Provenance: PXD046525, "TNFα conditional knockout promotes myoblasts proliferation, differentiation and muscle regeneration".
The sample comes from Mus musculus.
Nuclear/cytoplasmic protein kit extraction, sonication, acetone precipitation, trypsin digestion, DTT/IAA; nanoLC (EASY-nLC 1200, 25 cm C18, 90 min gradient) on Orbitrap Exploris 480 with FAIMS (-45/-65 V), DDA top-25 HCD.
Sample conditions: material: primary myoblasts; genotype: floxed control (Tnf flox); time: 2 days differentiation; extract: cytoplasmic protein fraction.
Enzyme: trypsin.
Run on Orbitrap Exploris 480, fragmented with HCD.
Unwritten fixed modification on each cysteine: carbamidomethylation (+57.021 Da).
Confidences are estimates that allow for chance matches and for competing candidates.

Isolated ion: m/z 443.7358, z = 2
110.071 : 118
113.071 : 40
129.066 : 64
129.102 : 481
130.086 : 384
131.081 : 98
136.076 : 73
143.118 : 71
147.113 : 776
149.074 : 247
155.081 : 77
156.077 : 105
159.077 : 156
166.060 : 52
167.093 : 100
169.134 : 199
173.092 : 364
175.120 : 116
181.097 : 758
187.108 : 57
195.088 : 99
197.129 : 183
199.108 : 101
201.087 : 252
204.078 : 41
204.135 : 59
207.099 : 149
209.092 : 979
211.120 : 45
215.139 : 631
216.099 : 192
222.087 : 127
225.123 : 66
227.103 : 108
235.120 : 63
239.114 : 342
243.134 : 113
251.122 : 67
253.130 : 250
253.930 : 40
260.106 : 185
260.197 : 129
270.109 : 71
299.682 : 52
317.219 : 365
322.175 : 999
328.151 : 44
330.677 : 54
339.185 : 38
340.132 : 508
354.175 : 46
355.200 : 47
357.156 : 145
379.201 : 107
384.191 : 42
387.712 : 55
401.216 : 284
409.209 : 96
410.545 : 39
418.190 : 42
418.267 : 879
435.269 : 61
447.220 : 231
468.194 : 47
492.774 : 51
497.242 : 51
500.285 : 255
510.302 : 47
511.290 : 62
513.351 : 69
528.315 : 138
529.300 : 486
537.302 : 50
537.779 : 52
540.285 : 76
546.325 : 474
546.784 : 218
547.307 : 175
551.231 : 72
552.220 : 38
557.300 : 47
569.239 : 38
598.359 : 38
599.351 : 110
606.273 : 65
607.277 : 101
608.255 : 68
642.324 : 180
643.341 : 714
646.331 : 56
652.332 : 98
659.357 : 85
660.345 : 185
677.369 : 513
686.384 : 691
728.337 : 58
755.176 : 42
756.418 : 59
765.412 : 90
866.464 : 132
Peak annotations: y1 +R (175.120), y3 +PE (401.216), y4 +V (500.285), y5 +V (599.351), y6 +S (686.384), b2 +AE (201.087), y3-NH3 (384.191), b3-H2O (270.109), a2 (173.092)
Candidates, best first: {"AESVVPER": "90%"}
Formula: C37H63N11O14
Precursor mass error: +1.6 ppm
Explained intensity: 12%
Organism: Mus musculus
Stretches of unproven order: A1-E2, P6-E7
Looks chimeric with: THPETLDKFDK (3+), giving y1 (147.113), b2 (239.114), y3 (409.209), y4 (537.302), y5 (652.332), y6 (765.412), y7 (866.464)